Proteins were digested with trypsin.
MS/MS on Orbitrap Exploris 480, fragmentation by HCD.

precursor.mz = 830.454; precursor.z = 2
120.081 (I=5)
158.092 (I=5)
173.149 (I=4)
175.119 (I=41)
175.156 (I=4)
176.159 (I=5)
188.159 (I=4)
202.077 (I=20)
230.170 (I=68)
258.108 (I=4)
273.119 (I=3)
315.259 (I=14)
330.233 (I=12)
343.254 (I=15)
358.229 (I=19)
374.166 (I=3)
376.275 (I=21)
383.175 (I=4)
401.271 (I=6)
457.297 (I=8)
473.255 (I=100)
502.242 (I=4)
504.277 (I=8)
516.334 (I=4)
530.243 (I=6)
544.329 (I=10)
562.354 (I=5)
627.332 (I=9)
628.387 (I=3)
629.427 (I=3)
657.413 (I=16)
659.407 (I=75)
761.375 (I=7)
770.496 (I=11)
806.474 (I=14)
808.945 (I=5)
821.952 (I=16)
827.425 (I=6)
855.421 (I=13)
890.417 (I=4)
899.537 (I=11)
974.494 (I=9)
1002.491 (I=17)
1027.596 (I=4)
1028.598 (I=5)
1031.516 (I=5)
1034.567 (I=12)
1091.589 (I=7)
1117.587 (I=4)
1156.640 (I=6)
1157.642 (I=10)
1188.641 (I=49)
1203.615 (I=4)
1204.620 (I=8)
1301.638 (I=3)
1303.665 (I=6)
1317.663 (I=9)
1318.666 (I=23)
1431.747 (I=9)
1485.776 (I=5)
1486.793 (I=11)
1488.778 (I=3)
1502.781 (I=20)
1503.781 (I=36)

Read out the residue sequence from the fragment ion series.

The precursor ion at m/z 830.454 carries charge 2+, so its neutral mass is 1658.893 Da.

y ladder, read from the C-terminal end, beginning with water plus a proton (19.018):
y1 175.119: +156.101 = R
y? 504.277: +329.158 = a gap (residues unknown)
y? 761.375: +257.098 = a gap that could be A + W, or C(+57.02) + P, or E + Q
y? 890.417: +129.042 = E
y? 1203.615: +313.198 = a gap (residues unknown)
y? 1317.663: +114.048 = N
How far from the last y ion to MH+? 342.24 = L/I with the terminal +229.16

b ladder as read from the N-terminus, with a proton (1.007) as the base:
b1 343.254: +342.247 = L/I with the terminal +229.16
b2 457.297: +114.043 = N
b3 544.329: +87.032 = S
b4 657.413: +113.084 = L/I
b5 770.496: +113.083 = L/I
b6 899.537: +129.041 = E
b7 1027.596: +128.059 = Q
b8 1156.640: +129.044 = E

Combined: [TMT6plex]-LNSLLEQE[329.158]R. These steps give only the mass of each gap. Read L as L or I.

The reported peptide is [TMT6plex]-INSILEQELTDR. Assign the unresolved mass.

Gap 329.158 -> LTD (329.159)
Whole peptide: calculated 1658.904 Da, measured 1658.893.

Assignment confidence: very likely
Peak annotations: 158.092 = y1-NH3, 175.119 = y1, 230.170 = tag ion, 273.119 = y2-NH3, 315.259 = a1, 343.254 = b1, 374.166 = y3-NH3, 457.297 = b2, 504.277 = y4, 516.334 = a3, 544.329 = b3, 657.413 = b4, 761.375 = y6, 770.496 = b5, 821.952 = precursor-NH3(2+), 890.417 = y7, 899.537 = b6, 1027.596 = b7, 1156.640 = b8, 1203.615 = y10, 1317.663 = y11